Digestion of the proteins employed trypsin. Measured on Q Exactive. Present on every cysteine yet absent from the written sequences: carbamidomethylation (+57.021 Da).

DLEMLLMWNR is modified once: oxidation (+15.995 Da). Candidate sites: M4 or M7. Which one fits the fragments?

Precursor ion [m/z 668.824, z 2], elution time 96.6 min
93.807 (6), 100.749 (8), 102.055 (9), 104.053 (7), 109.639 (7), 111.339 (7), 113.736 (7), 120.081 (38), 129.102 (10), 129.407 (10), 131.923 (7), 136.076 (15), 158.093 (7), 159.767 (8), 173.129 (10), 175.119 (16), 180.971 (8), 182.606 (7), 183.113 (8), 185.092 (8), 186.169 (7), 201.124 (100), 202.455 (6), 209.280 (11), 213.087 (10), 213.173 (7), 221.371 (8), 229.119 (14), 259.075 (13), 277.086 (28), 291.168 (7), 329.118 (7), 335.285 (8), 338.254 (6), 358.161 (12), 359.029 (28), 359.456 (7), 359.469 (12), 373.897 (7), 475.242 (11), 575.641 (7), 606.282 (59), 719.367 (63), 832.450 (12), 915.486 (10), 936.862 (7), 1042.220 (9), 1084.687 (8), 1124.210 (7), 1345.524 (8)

M4 is the site: DLEM[Oxidation]LLMWNR. The signal assigned to y4 at 606.282, y5 at 719.367 and y6 at 832.450 is compatible with M4 and not with M7.

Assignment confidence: 99%
Peak identities: 201.124 (a2) | 719.367 (y5) | 606.282 (y4) | 277.086 (int EM[Oxidation]) | 175.119 (y1) | 229.119 (b2) | 259.075 (int EM[Oxidation]-18) | 832.450 (y6) | 358.161 (b3) | 475.242 (y3) | 915.486 (y7-64) | 102.055 (Imm-E) | 104.053 (Imm-M) | 158.093 (y1-17)